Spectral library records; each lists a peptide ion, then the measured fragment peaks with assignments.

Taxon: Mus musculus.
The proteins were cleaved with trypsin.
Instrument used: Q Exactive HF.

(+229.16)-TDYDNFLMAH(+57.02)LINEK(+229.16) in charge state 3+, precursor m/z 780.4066
mz 120.081, RelativeIntensity 45, id imm F
mz 136.076, RelativeIntensity 18, id imm Y
mz 144.408, RelativeIntensity 3
mz 155.071, RelativeIntensity 4
mz 167.093, RelativeIntensity 26
mz 175.119, RelativeIntensity 5
mz 176.160, RelativeIntensity 12
mz 188.160, RelativeIntensity 13
mz 208.145, RelativeIntensity 4
mz 211.144, RelativeIntensity 4
mz 230.170, RelativeIntensity 100, id intact tag
mz 230.177, RelativeIntensity 5
mz 248.181, RelativeIntensity 3
mz 266.125, RelativeIntensity 20, id internal-AH(+57.02)
mz 280.177, RelativeIntensity 4, id internal-H(+57.02)L-28
mz 303.223, RelativeIntensity 5, id a(1)
mz 308.172, RelativeIntensity 4, id internal-H(+57.02)L
mz 331.218, RelativeIntensity 4, id b(1)
mz 376.276, RelativeIntensity 43, id y(1)
mz 397.165, RelativeIntensity 16, id internal-MAH(+57.02)
mz 435.271, RelativeIntensity 4
mz 446.245, RelativeIntensity 33, id b(2)
mz 447.313, RelativeIntensity 5
mz 472.272, RelativeIntensity 5
mz 473.255, RelativeIntensity 4
mz 490.318, RelativeIntensity 5
mz 505.319, RelativeIntensity 11, id y(2)
mz 510.250, RelativeIntensity 10, id internal-LMAH(+57.02)
mz 520.309, RelativeIntensity 3, id y(6)^2
mz 555.827, RelativeIntensity 5, id y(7)^2
mz 556.328, RelativeIntensity 6, id y(7)^2 isotope
mz 576.356, RelativeIntensity 4
mz 593.952, RelativeIntensity 3
mz 609.310, RelativeIntensity 3, id b(3)
mz 619.361, RelativeIntensity 28, id y(3)
mz 621.347, RelativeIntensity 3, id y(8)^2
mz 656.391, RelativeIntensity 3
mz 709.282, RelativeIntensity 5
mz 724.335, RelativeIntensity 38, id b(4)
mz 732.447, RelativeIntensity 15, id y(4)
mz 733.851, RelativeIntensity 10
mz 747.848, RelativeIntensity 30, id b(10)^2
mz 748.385, RelativeIntensity 3
mz 771.362, RelativeIntensity 5
mz 790.392, RelativeIntensity 9
mz 838.379, RelativeIntensity 39, id b(5)
mz 845.529, RelativeIntensity 10, id y(5)
mz 941.538, RelativeIntensity 4
mz 948.499, RelativeIntensity 12
mz 957.453, RelativeIntensity 11, id a(6)
mz 985.447, RelativeIntensity 22, id b(6)
mz 1098.528, RelativeIntensity 12, id b(7)
mz 1110.651, RelativeIntensity 4, id y(7)
mz 1229.572, RelativeIntensity 4, id b(8)
mz 1685.860, RelativeIntensity 3
Chance of being right: 90%